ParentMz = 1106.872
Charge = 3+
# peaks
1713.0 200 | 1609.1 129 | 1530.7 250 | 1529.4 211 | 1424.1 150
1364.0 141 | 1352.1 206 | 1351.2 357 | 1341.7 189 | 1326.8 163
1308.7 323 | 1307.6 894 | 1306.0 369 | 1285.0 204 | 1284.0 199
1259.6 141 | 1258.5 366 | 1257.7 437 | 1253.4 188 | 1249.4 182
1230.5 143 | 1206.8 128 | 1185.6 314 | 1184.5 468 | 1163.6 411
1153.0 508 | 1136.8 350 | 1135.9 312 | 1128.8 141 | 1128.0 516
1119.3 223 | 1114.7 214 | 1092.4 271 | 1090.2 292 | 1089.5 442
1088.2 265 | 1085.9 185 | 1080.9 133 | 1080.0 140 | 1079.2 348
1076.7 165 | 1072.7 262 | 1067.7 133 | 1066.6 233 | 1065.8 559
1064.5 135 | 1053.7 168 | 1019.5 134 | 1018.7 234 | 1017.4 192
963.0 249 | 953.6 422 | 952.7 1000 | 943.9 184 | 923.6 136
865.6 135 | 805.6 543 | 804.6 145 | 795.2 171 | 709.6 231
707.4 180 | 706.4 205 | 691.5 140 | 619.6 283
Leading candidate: TYQTGSAPTTSEAQAIADELFALFVSEEVDK (0.90)
PTMs: none; Formula: C146H224N34O54; Calculated monoisotopic mass: 3317.5827 Da; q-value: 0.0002; Observed mass: 3317.594 Da; Order taken from the database: T1-A7, P8-T9, T10-I16, A17-L20, E27-V29, D30-K31
Peak annotations: 619.6 -> y5 | 691.5 -> b7-H2O | 706.4 -> y6 | 804.6 -> b16^2 | 805.6 -> y7 | 952.7 -> y8 | 953.6 -> y8 M+1 | 1018.7 -> b20^2 | 1065.8 -> y9 | 1066.6 -> y9 M+1 | 1092.4 -> b21^2 | 1128.0 -> b22^2 | 1136.8 -> y10 | 1184.5 -> b23^2 | 1206.8 -> y22^2 | 1284.0 -> y11 | 1306.0 -> y24^2 | 1307.6 -> b25^2 | 1529.4 -> b29^2

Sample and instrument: The sample material stems from Selaginella moellendorffii. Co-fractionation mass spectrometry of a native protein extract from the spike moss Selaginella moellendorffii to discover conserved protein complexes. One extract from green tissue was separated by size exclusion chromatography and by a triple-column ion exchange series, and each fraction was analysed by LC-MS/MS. Proteolytic enzyme: trypsin. For these measurements the instrument was Orbitrap Fusion Lumos. Low-resolution MS/MS; allow 0.5 m/z on fragment masses.